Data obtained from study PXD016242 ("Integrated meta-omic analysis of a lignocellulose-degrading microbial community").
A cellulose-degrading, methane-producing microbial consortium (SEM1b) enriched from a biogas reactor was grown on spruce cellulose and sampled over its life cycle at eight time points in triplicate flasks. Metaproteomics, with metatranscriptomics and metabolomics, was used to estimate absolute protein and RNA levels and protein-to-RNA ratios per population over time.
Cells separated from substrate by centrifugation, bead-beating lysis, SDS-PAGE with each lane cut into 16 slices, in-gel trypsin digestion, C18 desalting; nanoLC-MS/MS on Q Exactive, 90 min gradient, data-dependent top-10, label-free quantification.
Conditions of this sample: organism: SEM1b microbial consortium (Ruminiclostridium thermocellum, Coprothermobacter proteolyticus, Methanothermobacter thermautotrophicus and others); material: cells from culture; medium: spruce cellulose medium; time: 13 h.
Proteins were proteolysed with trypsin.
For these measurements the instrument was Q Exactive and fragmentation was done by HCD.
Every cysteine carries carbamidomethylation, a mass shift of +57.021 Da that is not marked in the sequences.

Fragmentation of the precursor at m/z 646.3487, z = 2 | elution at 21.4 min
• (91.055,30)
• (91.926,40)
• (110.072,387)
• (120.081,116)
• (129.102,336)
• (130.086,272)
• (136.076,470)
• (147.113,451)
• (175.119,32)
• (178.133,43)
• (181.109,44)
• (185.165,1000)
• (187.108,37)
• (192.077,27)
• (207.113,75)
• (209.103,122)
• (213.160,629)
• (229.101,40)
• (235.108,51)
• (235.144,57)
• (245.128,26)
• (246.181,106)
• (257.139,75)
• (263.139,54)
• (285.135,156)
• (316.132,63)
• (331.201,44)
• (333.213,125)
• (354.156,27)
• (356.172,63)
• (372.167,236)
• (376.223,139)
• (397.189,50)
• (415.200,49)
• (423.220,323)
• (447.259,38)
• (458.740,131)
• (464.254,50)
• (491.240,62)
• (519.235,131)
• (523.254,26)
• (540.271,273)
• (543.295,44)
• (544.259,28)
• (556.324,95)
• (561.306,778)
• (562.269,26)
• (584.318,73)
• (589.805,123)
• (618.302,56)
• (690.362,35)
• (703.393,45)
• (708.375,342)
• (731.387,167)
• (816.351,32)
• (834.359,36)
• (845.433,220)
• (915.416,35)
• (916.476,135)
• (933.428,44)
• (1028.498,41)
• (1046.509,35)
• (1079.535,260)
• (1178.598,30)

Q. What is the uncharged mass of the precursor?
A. 1290.683 Da, where the mass equals 2 times (m/z − 1.00728).

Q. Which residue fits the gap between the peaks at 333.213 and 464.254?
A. The gap is 131.041, which matches methionine (M), residue mass 131.040.

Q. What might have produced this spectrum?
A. IVYAHFPMSVK 99%

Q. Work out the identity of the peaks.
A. imm H (110.072), imm F (120.081), y1-H2O (129.102), y1-NH3 (130.086), imm Y (136.076), y1 (147.113), internal-AH-CO (181.109), a2 (185.165), internal-SV (187.108), internal-YA-CO (207.113), internal-AH (209.103), b2 (213.160), internal-PM (229.101), internal-YA (235.108), internal-VY-CO (235.144), internal-FP (245.128), y2 (246.181), internal-HF-CO (257.139), internal-VY (263.139), internal-HF (285.135), internal-PMS (316.132), y3 (333.213), internal-AHF (356.172), internal-YAH (372.167), b3 (376.223), internal-PMSV (415.200), y7^2 (423.220), b4 (447.259), y8^2 (458.740), y4 (464.254), internal-YAHF (519.235), y9^2 (540.271), y5-H2O (543.295), a5 (556.324), y5 (561.306), b5 (584.318), y10^2 (589.805), y6-H2O (690.362), a6 (703.393), y6 (708.375), b6 (731.387), y7 (845.433), y8 (916.476), b9-H2O (1028.498), b9 (1046.509), y9 (1079.535), y10 (1178.598)

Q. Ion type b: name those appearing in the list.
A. b2, b3, b4, b5, b6 and b9.

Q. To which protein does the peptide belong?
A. Large ribosomal subunit protein uL6 (rpl6, O26127, Methanothermobacter thermautotrophicus), residues 91 to 101.

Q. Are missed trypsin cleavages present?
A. Zero missed sites.